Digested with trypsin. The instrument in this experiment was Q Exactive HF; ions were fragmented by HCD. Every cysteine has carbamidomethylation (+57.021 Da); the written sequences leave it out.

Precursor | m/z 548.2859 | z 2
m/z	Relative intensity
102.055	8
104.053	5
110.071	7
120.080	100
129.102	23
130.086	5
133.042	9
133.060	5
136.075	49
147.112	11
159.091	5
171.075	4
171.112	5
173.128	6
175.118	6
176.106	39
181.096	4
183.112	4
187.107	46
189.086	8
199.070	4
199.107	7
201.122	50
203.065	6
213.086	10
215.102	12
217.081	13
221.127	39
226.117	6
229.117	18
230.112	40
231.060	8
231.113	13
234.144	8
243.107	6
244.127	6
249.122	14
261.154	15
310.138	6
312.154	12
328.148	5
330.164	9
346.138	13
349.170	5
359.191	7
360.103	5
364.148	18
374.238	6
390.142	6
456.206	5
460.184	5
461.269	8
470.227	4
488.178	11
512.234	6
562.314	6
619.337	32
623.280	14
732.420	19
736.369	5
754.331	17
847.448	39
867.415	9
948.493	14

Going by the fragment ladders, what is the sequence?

Precursor m/z 548.2859, charge 2+, neutral mass 1094.557 Da.

y fragments, read from the C-terminus, starting with one water and one proton (19.018):
y1 147.112: +128.094 = K
y2 261.154: +114.042 = N
y3 374.238: +113.084 = L/I
y4 461.269: +87.031 = S
y5 562.314: +101.045 = T
y6 619.337: +57.023 = G
y7 732.420: +113.083 = L/I
y8 847.448: +115.028 = D
y9 948.493: +101.045 = T
Between the last y ion and the whole peptide (MH+): 147.07 = F

Start at 1.007 (a proton) and follow the b series from the N-terminus:
b2 249.122: +248.115 = a gap that may be F + T (this step gives no order)
b3 364.148: +115.026 = D

Peptide: FTDLGTSLNK | calculated mass: 1094.561 Da. The mass differences alone cannot distinguish L from I.

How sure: near certain
Peak annotations: 120.080: imm(F) | 129.102: y1-H2O+ | 130.086: y1-NH3+ | 147.112: y1+ | 221.127: a2+ | 231.113: b2-H2O+ | 244.127: y2-NH3+ | 249.122: b2+ | 261.154: y2+ | 312.154: int TDL-H2O | 330.164: int TDL | 346.138: b3-H2O+ | 359.191: int LGTS | 364.148: b3+ | 374.238: y3+ | 461.269: y4+ | 562.314: y5+ | 619.337: y6+ | 732.420: y7+ | 847.448: y8+ | 948.493: y9+